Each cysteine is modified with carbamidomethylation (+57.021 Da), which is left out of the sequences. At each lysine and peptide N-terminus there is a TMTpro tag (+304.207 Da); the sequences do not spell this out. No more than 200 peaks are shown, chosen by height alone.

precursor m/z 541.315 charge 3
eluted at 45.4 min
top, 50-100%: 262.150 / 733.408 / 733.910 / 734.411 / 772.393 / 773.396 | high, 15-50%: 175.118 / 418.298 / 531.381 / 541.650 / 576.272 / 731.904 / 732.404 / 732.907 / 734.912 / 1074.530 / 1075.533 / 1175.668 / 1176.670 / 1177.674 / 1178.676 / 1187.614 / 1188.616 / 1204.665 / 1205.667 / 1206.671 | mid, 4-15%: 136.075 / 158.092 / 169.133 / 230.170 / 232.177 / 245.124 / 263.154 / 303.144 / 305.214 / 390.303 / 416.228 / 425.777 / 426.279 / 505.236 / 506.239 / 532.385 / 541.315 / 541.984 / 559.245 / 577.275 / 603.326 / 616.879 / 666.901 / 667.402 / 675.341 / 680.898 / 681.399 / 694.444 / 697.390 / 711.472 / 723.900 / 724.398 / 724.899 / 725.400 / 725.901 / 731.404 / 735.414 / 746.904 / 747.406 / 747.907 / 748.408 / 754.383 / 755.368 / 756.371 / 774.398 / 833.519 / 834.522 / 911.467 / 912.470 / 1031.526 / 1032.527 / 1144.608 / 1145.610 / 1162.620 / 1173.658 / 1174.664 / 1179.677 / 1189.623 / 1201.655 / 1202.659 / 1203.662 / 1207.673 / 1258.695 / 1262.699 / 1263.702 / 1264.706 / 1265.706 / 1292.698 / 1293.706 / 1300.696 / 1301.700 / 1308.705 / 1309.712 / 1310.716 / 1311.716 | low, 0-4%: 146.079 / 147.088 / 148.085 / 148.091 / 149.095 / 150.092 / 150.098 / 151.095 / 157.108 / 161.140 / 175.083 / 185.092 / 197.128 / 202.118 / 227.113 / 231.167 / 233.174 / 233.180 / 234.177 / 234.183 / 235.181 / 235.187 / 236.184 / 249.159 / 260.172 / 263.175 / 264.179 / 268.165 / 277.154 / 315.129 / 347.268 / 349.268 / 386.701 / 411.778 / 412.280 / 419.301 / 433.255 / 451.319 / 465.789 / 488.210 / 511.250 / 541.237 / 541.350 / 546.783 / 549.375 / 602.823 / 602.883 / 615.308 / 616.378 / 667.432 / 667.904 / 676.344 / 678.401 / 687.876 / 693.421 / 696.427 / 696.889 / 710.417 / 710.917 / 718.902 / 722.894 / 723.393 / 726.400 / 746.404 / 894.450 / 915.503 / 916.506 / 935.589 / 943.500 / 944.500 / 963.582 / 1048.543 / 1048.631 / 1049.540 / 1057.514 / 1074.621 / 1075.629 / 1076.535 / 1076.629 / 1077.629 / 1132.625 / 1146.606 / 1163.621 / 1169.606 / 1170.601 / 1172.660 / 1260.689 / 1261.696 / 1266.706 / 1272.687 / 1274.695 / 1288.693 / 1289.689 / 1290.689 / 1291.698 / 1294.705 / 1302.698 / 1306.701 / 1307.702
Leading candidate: IIYRPVAGGESR
Confidence: 99%
Calculated monoisotopic mass: 1620.9272 Da | Bond coverage: 10 of 11 | Protein match: Collagen alpha-1(XII) chain (COL12A1, Q99715) | Protein positions: 755-766 | Stretches of unproven order: none
Explained peaks:
175.12,y1
262.15,y2
505.24,y5
576.27,y6
675.34,y7
772.39,y8
386.70,y8^2+
602.82,y11^2+
418.30,b1
531.38,b2
694.44,b3
425.78,b4^2+
616.38,b9^2+
680.90,b10^2+
157.11,y1-18
158.09,y1-17
245.12,y2-17
488.21,y5-17
559.25,y6-17
754.38,y8-18
755.37,y8-17
911.47,y9-17
1074.53,y10-17
1187.61,y11-17
833.52,b4-17
465.79,b5-17^2+
390.30,a1
541.32,p^3+
268.17,PVA internal
315.13,AGGE internal
433.26,IYR internal
511.25,PVAGGE internal
136.08,Imm-Y
305.21,tag ion
263.15,y2 isotope
419.30,b1 isotope
426.28,b4^2+ isotope
506.24,y5 isotope
532.39,b2 isotope
577.28,y6 isotope
603.33,y11^2+ isotope
676.34,y7 isotope
756.37,y8-17 isotope
773.40,y8 isotope
774.40,y8 2nd isotope
834.52,b4-17 isotope
912.47,y9-17 isotope
1075.53,y10-17 isotope
1076.54,y10-17 2nd isotope
1188.62,y11-17 isotope
1189.62,y11-17 2nd isotope

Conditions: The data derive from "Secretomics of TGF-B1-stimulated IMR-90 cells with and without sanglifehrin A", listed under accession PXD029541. Taxonomy: Homo sapiens. The study asks whether the natural product sanglifehrin A, which targets the collagen chaperone cyclophilin B, reduces collagen secretion by activated myofibroblasts. The secreted proteins of TGF-beta1-stimulated IMR-90 lung fibroblasts, with and without sanglifehrin A, were profiled by TMT-labelled quantitative proteomics. Each run holds a fraction of one multiplexed pool. Experimental condition: strain: IMR-90; material: lung fibroblast culture supernatant (secretome); method: TMT multiplexed, Orbitrap Fusion Lumos; extract: tryptic peptides. The digestion used trypsin.